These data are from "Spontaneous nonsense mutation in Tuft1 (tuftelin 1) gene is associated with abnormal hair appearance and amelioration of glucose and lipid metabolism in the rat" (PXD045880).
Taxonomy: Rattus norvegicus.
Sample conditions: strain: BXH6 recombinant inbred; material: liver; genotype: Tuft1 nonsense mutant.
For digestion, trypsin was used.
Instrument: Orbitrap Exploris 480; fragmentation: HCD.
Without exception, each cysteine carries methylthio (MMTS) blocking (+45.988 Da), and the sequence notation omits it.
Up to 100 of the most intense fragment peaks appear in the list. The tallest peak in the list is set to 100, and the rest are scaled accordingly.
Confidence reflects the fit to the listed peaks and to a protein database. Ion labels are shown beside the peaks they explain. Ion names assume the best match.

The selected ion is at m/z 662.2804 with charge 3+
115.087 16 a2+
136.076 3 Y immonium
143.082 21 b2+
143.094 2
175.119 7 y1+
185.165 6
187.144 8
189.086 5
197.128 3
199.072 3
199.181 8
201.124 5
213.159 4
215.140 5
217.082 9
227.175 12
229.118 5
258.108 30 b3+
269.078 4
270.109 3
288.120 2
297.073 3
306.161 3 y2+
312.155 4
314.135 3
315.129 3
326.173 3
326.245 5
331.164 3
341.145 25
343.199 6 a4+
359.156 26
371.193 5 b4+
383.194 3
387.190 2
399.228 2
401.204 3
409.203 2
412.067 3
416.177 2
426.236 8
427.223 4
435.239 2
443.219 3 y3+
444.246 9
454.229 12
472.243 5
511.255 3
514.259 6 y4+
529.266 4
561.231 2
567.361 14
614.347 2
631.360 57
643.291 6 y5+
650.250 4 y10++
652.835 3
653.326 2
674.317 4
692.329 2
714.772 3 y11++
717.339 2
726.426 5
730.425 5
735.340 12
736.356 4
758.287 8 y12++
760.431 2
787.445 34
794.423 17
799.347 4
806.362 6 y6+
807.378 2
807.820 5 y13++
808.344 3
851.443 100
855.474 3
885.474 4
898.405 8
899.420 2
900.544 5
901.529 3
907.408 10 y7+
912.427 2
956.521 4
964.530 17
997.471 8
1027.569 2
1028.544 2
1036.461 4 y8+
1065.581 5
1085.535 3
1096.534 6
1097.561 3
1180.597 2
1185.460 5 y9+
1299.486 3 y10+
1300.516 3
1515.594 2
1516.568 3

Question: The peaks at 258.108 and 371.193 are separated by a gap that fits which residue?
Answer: Spacing 113.085 -> leucine or isoleucine (L/I), residue mass 113.084.

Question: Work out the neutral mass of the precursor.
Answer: The m/z less the proton mass (1.00728), all multiplied by 3, is 1983.819 Da.

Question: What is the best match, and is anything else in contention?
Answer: AADLVSENCETYEAHMR, probability 0.99
Likely interfering peptide: AADTIGYPVM(+15.99)IR/2 at m/z 661.84, with 359.156 [b4+] | 435.239 [y3+] | 472.243 [b5+] | 529.266 [b6+] | 631.360 [y5+] | 692.329 [b7+] | 794.423 [y6+] | 851.443 [y7+] | 964.530 [y8+] | 1065.581 [y9+] | 1180.597 [y10+]